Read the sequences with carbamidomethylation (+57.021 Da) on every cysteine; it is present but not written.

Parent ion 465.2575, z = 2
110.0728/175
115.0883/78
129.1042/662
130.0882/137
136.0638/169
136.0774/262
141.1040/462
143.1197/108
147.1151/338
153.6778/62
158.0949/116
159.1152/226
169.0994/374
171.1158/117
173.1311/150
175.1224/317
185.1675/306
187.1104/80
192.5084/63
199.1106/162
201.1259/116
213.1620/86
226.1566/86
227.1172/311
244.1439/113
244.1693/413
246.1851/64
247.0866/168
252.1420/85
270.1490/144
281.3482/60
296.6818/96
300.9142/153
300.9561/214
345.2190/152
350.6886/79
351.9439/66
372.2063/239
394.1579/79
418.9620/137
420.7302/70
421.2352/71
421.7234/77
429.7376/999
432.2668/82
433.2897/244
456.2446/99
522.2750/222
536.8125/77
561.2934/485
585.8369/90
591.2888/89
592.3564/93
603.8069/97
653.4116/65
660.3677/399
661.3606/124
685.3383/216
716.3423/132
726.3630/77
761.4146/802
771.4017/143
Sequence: APTVSETPK
Est. probability: 99%
Explained intensity: 56%
Bonds covered: 7 of 8
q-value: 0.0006
Precursor neutral mass: 928.500 Da
Fragment matches: y(8)++ = 429.7376, y(7) = 761.4146, y(1)-H2O = 129.1042, y(5) = 561.2934, a(2) = 141.1040, y(2) = 244.1693, y(6) = 660.3677, b(2) = 169.0994, y(1) = 147.1151, y(7)-H2O++ = 372.2063, internal-VS-CO = 159.1152, internal-PT = 199.1106, y(3) = 345.2190, internal-TV-CO = 173.1311, b(3) = 270.1490, y(1)-NH3 = 130.0882, internal-PT-CO = 171.1158, internal-TV = 201.1259, y(2)-H2O = 226.1566, internal-VS = 187.1104, y(8)-H2O++ iso1 = 421.2352, y(8)-H2O++ = 420.7302

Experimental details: Protease for the digest: trypsin. The spectra come from Q Exactive HF-X, and fragmentation was by HCD.